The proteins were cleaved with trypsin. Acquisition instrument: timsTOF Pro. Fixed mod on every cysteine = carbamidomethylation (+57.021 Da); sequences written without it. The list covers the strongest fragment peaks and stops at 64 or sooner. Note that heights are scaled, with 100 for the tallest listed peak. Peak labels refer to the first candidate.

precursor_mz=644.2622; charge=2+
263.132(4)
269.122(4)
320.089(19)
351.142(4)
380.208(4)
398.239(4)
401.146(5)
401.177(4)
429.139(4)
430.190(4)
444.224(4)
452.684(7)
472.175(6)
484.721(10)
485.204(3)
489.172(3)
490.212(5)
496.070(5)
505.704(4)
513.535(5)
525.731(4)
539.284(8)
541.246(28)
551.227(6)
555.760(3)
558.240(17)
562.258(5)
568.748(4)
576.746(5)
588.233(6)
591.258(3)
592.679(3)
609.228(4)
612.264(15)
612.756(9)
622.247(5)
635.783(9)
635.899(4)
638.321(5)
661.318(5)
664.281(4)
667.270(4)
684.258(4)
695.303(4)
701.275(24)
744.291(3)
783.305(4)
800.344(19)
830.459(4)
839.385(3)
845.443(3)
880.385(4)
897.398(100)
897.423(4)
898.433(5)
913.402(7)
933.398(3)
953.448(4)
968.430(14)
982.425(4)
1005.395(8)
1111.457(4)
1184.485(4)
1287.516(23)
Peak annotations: 541.246 (y5), 701.275 (y6 +C), 351.142 (y6++), 800.344 (y7 +V), 897.398 (y8 +P), 968.430 (y9 +A), 484.721 (y9++), 558.240 (y10++ +M[Oxidation]), 320.089 (b3 +DGM[Oxidation]), 684.258 (y6-NH3), 612.264 (p-CH4SO++), 1287.516 (p)
Possible identities:
#1 DGM[Oxidation]APVCGHDGR (99%)
Mods: oxidation on M3
Elemental formula: C49H78N18O19S2
Monoisotopic mass: 1286.5132 Da
Bond coverage: 6 of 11
Residues the ladder does not order: D1-G2, G8-R12